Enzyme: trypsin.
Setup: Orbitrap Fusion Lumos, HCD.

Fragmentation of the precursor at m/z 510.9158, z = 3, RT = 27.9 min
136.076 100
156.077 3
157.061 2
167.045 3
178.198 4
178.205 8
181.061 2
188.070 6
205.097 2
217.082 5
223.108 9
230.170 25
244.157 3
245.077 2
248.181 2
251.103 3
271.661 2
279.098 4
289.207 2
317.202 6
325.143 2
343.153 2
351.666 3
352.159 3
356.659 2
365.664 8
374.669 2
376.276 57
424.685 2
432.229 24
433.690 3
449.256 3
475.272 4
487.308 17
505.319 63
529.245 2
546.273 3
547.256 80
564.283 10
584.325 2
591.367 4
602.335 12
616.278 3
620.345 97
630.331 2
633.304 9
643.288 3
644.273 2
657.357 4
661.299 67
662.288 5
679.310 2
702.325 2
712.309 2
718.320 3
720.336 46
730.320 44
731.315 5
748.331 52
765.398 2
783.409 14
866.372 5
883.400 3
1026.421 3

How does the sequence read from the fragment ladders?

The 3+ precursor ion, m/z 510.9158, has neutral mass 1529.726 Da.

Reading from the C-terminal end, the y series starts at water plus a proton (19.018):
y1 376.276: +357.258 = K(+229.16)
y2 505.319: +129.043 = E
y3 620.345: +115.026 = D
y4 783.409: +163.064 = Y
Delta (MH+ - last y): 747.32 = residues not identified by this step

b ladder, starting at 1.007 for a proton, read from the N-terminus:
b1 317.202: +316.195 = S with the terminal +229.16
b2 432.229: +115.027 = D
b3 547.256: +115.027 = D
b4 661.299: +114.043 = N
b5 748.331: +87.032 = S
b7 1026.421: +278.090 = tentatively D + Y, or F + M, or M + M(+15.99), order unknown
Step from the last b ion to MH+ less water: 486.30 = tentatively E + K(+229.16), order unknown

We match the spectrum to (+229.16)-SDDNSYDEK(+229.16), calculated mass 1529.725 Da.

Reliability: near certain, 99%
Labelled peaks: {"Imm-Y": 136.076, "internal-DE-CO": 217.082, "internal-SY-CO": 223.108, "cleaved tag": 230.170, "y_2-H2O^2": 244.157, "internal-DE": 245.077, "internal-SY": 251.103, "internal-YD": 279.098, "a_1": 289.207, "b_1": 317.202, "y_1": 376.276, "b_2": 432.229, "y_2-H2O": 487.308, "y_2": 505.319, "b_3-H2O": 529.245, "b_3": 547.256, "y_3-H2O": 602.335, "y_3": 620.345, "a_4": 633.304, "b_4-H2O": 643.288, "b_4-NH3": 644.273, "b_4": 661.299, "a_5": 720.336, "b_5-H2O": 730.320, "b_5": 748.331, "y_4-H2O": 765.398, "y_4": 783.409, "b_7": 1026.421}